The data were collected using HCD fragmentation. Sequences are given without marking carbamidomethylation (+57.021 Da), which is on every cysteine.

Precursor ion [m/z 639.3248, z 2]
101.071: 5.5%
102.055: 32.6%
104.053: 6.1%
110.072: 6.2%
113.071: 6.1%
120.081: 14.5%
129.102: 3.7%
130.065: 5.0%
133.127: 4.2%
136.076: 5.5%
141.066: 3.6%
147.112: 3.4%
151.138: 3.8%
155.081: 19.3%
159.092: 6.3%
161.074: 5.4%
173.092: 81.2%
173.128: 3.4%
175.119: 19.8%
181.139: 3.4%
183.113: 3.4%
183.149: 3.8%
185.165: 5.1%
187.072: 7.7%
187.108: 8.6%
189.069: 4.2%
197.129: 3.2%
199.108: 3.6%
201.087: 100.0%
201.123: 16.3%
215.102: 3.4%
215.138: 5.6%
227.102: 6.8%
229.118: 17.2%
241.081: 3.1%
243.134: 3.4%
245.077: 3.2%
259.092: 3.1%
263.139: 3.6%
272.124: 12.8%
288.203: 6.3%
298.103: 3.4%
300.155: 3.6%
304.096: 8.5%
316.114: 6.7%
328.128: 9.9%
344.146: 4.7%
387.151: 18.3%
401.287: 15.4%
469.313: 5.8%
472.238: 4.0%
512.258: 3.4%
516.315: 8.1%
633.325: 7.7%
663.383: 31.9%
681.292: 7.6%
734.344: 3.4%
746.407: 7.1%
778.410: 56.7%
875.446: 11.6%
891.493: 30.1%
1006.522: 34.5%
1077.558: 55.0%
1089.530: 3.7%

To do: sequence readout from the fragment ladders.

The precursor at m/z 639.3248 with charge 2+ has a neutral mass of 1276.635 Da.

y-ion series, C-terminus onward, starting at 19.018 (water plus a proton):
y1 175.119: +156.101 = R
y2 288.203: +113.084 = L/I
y3 401.287: +113.084 = L/I
y4 516.315: +115.028 = D
y5 663.383: +147.068 = F
y6 778.410: +115.027 = D
y7 891.493: +113.083 = L/I
y8 1006.522: +115.029 = D
y9 1077.558: +71.036 = A
What is left from the last y ion to MH+: 200.08 = a gap that fits A + E (order open)

We read the b series from the N-terminus, starting from a proton (1.007):
b2 201.087: +200.080 = a gap that fits A + E (order open)
b3 272.124: +71.037 = A
b4 387.151: +115.027 = D

Partial sequence: {200.080}ADLDFDLLR. Any L could be I.

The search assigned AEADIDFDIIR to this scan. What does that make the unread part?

- AE: calculated 200.080, observed 200.080
Peptide mass: 1276.630 Da (calculated).

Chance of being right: 99%
Fragment matches:
b2+: 201.087
a2+: 173.092
y6+: 778.410
y9+: 1077.558
y8+: 1006.522
immonium E: 102.055
y5+: 663.383
y7+: 891.493
y1+: 175.119
b4+: 387.151
int DI: 229.118
int DI-CO: 201.123
y3+: 401.287
immonium F: 120.081
b3+: 272.124
y4+: 516.315
int AD: 187.072
int EAD: 316.114
y2+: 288.203
int DID: 344.146
int ADI: 300.155
int EAD-H2O: 298.103